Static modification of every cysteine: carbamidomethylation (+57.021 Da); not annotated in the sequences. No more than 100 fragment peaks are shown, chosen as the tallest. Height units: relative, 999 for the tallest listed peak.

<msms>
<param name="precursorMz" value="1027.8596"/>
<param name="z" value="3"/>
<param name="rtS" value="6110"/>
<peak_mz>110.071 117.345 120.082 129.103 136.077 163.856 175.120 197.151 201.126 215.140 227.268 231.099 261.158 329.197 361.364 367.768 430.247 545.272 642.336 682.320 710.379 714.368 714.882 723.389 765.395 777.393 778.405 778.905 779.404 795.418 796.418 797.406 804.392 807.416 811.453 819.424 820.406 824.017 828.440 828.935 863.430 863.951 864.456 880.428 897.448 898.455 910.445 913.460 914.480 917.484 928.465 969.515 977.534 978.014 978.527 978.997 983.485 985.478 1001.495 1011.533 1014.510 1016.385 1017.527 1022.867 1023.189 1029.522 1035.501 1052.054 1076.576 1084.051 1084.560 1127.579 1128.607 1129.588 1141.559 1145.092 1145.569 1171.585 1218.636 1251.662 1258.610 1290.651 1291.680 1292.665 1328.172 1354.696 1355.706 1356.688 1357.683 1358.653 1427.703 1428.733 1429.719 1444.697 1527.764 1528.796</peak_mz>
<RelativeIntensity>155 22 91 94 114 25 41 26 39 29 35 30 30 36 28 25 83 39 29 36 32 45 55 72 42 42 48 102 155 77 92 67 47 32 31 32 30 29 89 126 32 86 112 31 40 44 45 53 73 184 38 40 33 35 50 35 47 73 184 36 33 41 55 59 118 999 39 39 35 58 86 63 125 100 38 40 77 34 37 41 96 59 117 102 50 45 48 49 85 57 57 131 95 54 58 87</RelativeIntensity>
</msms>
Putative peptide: EREEFLIPIYHQ[+0.9840]VAVQFADLHDTPGR (very weak) or EREEFLIPIYHQVAVQ[+0.9840]FADLHDTPGR (very weak)
Neutral mass: 3080.557 Da
Fragment matches for the leading candidate:
mz,ion
110.071,imm H
120.082,imm F
136.077,imm Y
175.120,y1
329.197,y3
430.247,y4
545.272,y5
682.320,y6
714.368,b11++
777.393,y7-H2O
778.405,y7-NH3
778.905,b12++
779.404,b12++ isotope
795.418,y7
804.392,b6
819.424,b13-H2O++
828.440,b13++
828.935,b13++ isotope
863.951,b14++
864.456,b14++ isotope
910.445,y8
913.460,b15++
917.484,b7
977.534,b16++
1014.510,b8
1290.651,b10
1355.706,y12

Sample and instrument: The specimen is from Homo sapiens. The sample: material: RNA pull-down eluate; treatment: bait: biotinylated sense HILPS RNA. The digestion used trypsin. Peptides were fragmented with HCD and the spectra were recorded on Q Exactive.